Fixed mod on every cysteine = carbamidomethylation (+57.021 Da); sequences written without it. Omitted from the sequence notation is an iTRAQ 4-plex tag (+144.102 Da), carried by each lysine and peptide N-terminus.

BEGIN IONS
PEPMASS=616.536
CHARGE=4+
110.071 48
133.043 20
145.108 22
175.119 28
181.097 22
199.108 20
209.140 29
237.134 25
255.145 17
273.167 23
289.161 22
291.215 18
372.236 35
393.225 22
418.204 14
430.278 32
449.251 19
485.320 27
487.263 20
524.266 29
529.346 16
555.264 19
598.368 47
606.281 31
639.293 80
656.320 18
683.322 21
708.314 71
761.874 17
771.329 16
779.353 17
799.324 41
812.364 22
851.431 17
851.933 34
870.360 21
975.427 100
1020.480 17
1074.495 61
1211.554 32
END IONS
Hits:
#1 FTMDCAAPTIHVYEQHENR (0.99)
Formula: C103[13C]3H159N30[15N]O33S2; Monoisotopic mass: 2462.1229 Da; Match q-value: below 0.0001; Stretches of unproven order: F1-T2, P8-I10
Explained peaks:
110.07,Imm-H
133.04,Imm-C(cam)
145.11,cleaved tag
175.12,y1
181.10,PT-18 internal
199.11,PT internal
209.14,HV-28 internal
237.13,HV internal
289.16,y2
393.23,b2
418.20,y3
449.25,PTIH internal
524.27,b3
555.26,y4
606.28,y9^2+
639.29,b4
683.32,y5
761.87,y12^2+
771.33,a5
799.32,b5
812.36,y6
870.36,b6
975.43,y7
1074.50,y8
1211.55,y9

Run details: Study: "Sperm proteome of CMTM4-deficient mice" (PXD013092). Organism: Mus musculus. Conditions of this sample: material: sperm; itraq mix: Cmtm4 knockout and wild type. Protein cleavage by trypsin. MS used: Q Exactive.